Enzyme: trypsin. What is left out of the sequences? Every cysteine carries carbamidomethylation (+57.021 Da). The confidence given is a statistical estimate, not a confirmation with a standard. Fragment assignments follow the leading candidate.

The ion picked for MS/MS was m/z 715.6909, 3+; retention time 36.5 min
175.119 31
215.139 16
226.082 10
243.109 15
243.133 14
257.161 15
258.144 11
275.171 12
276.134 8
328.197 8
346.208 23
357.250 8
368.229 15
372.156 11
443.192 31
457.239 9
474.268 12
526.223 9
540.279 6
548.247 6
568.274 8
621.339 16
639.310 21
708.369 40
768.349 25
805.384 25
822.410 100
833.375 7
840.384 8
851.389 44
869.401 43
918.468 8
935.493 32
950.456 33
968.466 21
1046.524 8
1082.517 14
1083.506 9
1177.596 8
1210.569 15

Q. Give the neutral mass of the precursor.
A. Neutral mass = 3 × (m/z − 1.00728) = 2144.051 Da.

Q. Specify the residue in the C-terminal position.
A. Residue: lysine (K).

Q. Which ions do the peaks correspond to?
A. y2 = 275.171 | y3 = 346.208 | y4 = 474.268 | y5 = 621.339 | y6 = 708.369 | y7 = 822.410 | y8 = 935.493 | y10 = 1177.596 | b2 = 243.133 | b5 = 568.274 | b6 = 639.310 | b7 = 768.349 | b8 = 869.401 | b9 = 968.466 | b10 = 1082.517 | b11 = 1210.569 | y2-H2O = 257.161 | y2-NH3 = 258.144 | y3-H2O = 328.197 | y4-NH3 = 457.239 | y7-NH3 = 805.384 | y8-NH3 = 918.468 | y9-NH3 = 1046.524 | b8-H2O = 851.389 | b9-H2O = 950.456 | a2 = 215.139 | a5 = 540.279 | int. NQ = 243.109 | int. FQ = 276.134

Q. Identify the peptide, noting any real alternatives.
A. LESTHAETVNQLNSFQAQK
ID confidence: confident, 99%
Could also be: none close

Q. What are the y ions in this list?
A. y2, y3, y4, y5, y6, y7, y8 and y10.

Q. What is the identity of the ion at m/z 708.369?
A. m/z: 708.369 | Ion: y6 | Description: the last 6 residues (SFQAQK), charge 1+

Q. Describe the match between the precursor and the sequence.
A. The computed m/z is 715.6905; the error is therefore +0.5 ppm.